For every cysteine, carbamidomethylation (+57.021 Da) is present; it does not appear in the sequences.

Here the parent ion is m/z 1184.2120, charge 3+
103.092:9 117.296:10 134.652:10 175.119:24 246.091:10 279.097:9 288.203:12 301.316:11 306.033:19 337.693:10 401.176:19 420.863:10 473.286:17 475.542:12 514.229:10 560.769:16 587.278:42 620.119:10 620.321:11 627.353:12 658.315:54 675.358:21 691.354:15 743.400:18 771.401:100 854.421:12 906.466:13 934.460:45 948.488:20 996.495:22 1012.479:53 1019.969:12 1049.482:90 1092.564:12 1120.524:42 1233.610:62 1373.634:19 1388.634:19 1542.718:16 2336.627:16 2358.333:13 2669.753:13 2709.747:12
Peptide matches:
1) REDSVALYDAIMNAGQEEGIDNFGTYAM(+15.99)NALR | firm, 99%
Mods: oxidation on M28
Formula: C150H232N42O54S2
Calculated monoisotopic mass: 3549.6140 Da
Intensity explained: 73%
Bond coverage: 16 of 31
Precursor neutral mass: 3549.614 Da
Residues the ladder does not order: R1-D3, S4-V5, M12-I20, D21-F23, G24-T25, N29-A30
Assigned peaks: b7 (771.401); b9 (1049.482); b11 (1233.610); b6 (658.315); y9 (1012.479); b8 (934.460); b10 (1120.524); b5 (587.278); y1 (175.119); y9-CH4SO (948.488); y12 (1388.634); b3 (401.176); a7 (743.400); y4 (473.286); b10(2+) (560.769); y6 (691.354); a8 (906.466); y7 (854.421); y2 (288.203); y6-CH4SO (627.353); y5 (620.321); internal MN (246.091); internal YD (279.097)

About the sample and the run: Biological source: Homo sapiens. Recorded for this sample: run type: fraction series; material: kidney cortex biopsy, pooled; fraction: gel slice 08. The peptides come from proteins digested with trypsin. Run on Q Exactive HF.